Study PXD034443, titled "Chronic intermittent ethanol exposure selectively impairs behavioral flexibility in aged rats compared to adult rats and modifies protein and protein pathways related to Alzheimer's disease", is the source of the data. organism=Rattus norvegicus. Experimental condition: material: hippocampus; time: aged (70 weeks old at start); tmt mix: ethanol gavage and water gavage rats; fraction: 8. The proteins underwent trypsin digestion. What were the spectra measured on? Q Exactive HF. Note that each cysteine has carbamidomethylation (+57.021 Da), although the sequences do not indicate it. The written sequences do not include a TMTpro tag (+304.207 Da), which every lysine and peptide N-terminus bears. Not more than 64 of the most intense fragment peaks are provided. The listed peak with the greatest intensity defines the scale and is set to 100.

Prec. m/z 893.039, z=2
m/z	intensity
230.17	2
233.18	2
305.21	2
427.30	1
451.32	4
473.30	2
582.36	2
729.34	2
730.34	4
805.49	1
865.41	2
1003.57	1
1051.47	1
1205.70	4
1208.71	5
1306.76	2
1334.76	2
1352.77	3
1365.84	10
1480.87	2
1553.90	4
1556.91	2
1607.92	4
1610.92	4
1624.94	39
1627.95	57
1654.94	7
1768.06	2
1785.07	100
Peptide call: DKEAFIK plus a sodium ion in place of a proton (+21.982 Da), site not determined
Match confidence: 40%
Alternative assignments: something unlisted (confidence 60%)
Marked peaks: 305.21 tag ion | 451.32 y1 | 1003.57 b3 | 1306.76 a6 | 1334.76 b6 | 1365.84 y6 | 1785.07 p